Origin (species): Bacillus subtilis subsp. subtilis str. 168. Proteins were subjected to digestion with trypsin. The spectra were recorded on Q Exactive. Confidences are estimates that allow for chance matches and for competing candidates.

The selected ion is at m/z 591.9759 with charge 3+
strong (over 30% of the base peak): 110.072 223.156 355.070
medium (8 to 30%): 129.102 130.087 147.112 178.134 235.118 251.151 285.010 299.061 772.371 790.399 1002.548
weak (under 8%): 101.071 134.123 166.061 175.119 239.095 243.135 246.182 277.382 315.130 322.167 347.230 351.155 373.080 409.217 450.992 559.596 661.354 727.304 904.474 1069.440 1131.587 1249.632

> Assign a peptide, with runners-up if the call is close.
* HIGTPHEVLEEGQTVK - 99%

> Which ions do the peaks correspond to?
147.112: y1
246.182: y2
347.230: y3
661.354: y6
790.399: y7
1002.548: y9
1131.587: y10
251.151: b2
409.217: b4
322.167: b6 2+
772.371: b7
129.102: y1-H2O
130.087: y1-NH3
223.156: a2
235.118: int(PH)
243.135: int(LE)
315.130: int(EGQ)
101.071: Q immonium
110.072: H immonium

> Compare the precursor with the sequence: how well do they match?
Calculated m/z 591.9758 implies an error of +0.1 ppm.